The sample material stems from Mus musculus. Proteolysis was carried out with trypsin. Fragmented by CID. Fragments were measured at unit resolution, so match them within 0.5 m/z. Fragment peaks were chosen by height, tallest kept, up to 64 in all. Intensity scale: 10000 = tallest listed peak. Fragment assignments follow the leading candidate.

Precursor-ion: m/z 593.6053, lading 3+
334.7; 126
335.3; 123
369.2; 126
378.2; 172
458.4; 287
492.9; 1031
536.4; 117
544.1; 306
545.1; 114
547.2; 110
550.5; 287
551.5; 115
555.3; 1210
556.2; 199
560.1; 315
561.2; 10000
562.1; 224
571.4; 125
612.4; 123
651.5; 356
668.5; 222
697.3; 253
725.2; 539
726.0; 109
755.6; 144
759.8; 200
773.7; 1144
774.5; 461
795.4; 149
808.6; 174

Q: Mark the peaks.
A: 458.4: y4; 668.5: y6 +PL; 492.9: y9^2 +TKS; 550.5: y10^2 +D; 725.2: y13^2 +FSD; 697.3: b6-98; 561.2: prec-98^3

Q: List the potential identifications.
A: YS[Phospho]FSDDTKSPLSVPR (good) / YSFS[Phospho]DDTKSPLSVPR (speculative)

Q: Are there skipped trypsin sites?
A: Missed cleavage count: 1; located after K8.

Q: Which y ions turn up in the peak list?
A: y4, y6, y9, y10 and y13.

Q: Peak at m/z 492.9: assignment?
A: The peak at m/z 492.9 comes from y9^2, that is, the last 9 residues (TKSPLSVPR), charge 2+.